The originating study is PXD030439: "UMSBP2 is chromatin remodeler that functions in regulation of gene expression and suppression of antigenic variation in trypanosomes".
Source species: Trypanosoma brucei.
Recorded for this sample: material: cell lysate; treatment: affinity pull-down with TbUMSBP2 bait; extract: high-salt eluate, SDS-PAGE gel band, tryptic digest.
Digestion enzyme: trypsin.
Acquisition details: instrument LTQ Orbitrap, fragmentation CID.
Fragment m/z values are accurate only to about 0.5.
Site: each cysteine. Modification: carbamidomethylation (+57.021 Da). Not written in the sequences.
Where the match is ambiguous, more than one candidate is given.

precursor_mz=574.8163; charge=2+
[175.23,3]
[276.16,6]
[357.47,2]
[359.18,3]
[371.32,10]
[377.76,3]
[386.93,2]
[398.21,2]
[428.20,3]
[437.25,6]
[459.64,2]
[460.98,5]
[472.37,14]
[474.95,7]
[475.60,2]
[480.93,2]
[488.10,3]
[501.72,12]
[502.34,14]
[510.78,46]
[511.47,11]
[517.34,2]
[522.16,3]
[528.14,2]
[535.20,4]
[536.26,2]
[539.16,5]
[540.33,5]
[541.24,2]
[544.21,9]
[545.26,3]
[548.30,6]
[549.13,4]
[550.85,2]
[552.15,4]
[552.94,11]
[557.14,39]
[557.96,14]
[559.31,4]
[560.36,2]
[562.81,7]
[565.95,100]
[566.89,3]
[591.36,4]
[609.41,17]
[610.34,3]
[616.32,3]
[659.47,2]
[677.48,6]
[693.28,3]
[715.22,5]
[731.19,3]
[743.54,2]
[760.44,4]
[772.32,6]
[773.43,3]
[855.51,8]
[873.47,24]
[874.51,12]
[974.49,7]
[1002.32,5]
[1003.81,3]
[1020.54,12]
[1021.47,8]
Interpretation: KFTYHTPVR [firm, 99%]
Molecular formula: C54H81N15O13; Calculated mass: 1147.6138 Da; Bonds covered: 6 of 8; Order taken from the database: T3-Y4, P7-V8
Peak assignments:
ion	m/z
y1	175.23
b2	276.16
b3-H2O	359.18
y3	371.32
y7++	437.25
y4	472.37
y8++	510.78
b4	540.33
b4 isotope	541.24
parent-H2O++	565.95
y5-H2O	591.36
y5	609.41
y5 isotope	610.34
b5	677.48
b6-H2O	760.44
y7-H2O	855.51
y7	873.47
y7 isotope	874.51
b8	974.49
y8	1020.54
y8 isotope	1021.47